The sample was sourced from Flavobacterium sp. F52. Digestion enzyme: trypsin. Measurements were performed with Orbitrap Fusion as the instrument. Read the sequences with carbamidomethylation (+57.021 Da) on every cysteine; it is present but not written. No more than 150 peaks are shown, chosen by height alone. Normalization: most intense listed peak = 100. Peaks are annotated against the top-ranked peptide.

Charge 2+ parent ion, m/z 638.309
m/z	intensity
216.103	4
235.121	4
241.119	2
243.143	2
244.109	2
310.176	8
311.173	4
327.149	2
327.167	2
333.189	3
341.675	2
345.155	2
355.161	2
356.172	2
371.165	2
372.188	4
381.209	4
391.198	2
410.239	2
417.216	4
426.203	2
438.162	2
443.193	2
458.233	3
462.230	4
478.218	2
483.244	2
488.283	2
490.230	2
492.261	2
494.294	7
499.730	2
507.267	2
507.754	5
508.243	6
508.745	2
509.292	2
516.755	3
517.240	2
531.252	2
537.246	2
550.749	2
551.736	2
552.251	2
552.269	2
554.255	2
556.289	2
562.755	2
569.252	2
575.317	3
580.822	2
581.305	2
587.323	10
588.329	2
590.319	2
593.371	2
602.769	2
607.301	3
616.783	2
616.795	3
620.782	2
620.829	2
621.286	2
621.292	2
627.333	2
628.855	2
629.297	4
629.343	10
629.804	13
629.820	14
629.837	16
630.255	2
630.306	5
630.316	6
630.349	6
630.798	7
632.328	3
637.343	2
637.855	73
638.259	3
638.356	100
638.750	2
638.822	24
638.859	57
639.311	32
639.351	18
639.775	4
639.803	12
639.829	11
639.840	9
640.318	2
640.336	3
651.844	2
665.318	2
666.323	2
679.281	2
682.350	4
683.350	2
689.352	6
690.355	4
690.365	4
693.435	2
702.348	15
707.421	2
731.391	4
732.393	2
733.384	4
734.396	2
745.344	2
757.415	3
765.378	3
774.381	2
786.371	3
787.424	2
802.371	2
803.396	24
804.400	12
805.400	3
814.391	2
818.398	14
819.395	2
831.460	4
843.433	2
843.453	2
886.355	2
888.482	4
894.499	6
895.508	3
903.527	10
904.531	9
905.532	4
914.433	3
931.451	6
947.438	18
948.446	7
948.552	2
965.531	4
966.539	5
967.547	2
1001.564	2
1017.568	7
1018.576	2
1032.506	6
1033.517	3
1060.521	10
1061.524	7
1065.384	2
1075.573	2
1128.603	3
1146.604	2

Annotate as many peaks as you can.
y3 +ASR = 333.19 | y4 +E = 462.23 | y5 +L = 575.32 | y6 +N = 689.35 | y7 +E = 818.40 | y8 +E = 947.44 | y9 +L = 1060.52 | b7 = 814.39 | b3-H2O = 311.17 | b5-H2O = 569.25 | p-H2O²⁺ = 629.30 | p-NH3²⁺ = 629.80 | y6 isotope = 690.36 | y7 isotope = 819.40 | y8 isotope = 948.45 | y9 isotope = 1061.52

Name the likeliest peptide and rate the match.
SQLEENLEASR, probability 98%
Probable co-eluting peptide: KENPNVVLAYK/2 at m/z 637.86, with y2 = 310.18 | b3 = 372.19 | y3 = 381.21 | y4 = 494.29 | b6 = 682.35 | b8 = 894.50 | y8 = 903.53 | y9 = 1017.57 | b10 = 1128.60